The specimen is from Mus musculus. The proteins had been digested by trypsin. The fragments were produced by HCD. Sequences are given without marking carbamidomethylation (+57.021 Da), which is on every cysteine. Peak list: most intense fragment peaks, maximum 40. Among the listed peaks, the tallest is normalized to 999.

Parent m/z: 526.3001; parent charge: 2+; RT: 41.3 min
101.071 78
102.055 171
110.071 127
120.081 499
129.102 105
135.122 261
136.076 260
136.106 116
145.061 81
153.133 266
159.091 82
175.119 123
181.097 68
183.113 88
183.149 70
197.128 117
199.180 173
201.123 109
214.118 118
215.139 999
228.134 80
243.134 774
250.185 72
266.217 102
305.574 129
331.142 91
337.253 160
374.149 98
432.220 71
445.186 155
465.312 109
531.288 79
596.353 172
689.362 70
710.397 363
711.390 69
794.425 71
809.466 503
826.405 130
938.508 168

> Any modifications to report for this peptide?
Yes, record a heavy SILAC label on K9.

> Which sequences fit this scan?
LEVNMQALK[Label:13C(6)] (confident)

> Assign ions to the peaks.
{"215.139": "a2", "243.134": "b2", "809.466": "y7", "710.397": "y6", "153.133": "y1", "135.122": "y1-H2O", "596.353": "y5", "102.055": "E immonium", "938.508": "y8", "337.253": "y3", "445.186": "int NMQA", "214.118": "int VN", "136.106": "y1-NH3", "465.312": "y4", "266.217": "y2", "374.149": "int NMQ", "331.142": "int MQA", "101.071": "Q immonium"}

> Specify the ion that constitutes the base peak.
mz=215.139; ion=a2; description=the first 2 residues (LE), charge 1+, minus CO

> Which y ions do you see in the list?
y1, y2, y3, y4, y5, y6, y7 and y8.